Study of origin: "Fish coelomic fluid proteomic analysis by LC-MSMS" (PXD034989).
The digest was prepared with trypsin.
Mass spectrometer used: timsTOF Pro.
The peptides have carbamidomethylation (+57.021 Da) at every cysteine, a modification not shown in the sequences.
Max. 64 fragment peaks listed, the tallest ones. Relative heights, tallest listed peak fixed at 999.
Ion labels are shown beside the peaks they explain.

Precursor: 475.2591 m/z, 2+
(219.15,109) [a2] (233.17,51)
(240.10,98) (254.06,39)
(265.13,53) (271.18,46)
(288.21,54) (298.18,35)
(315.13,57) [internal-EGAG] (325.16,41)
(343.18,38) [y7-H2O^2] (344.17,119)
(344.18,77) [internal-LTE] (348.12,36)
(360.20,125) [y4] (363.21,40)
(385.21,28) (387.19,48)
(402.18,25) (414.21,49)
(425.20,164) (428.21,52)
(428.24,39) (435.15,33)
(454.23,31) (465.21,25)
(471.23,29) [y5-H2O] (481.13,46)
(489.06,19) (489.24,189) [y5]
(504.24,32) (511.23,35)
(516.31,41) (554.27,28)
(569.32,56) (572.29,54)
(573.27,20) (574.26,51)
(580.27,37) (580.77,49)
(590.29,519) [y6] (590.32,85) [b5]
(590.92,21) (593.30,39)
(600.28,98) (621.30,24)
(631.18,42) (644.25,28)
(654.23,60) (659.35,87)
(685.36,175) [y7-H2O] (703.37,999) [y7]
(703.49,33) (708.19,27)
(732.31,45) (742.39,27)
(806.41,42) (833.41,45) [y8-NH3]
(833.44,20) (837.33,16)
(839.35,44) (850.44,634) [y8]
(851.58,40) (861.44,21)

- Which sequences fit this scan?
  VFLTEGAGR (very high)

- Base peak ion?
  The ion y7 accounts for m/z 703.37: the last 7 residues (LTEGAGR), charge 1+.

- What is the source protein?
  CD44 antigen (cd44b, A0A8D0DFE0, Sander lucioperca), residues 33 to 41.

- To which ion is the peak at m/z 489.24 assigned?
  It is y5 at m/z 489.24: the last 5 residues (EGAGR), charge 1+.

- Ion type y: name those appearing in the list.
  y4, y5, y6, y7 and y8.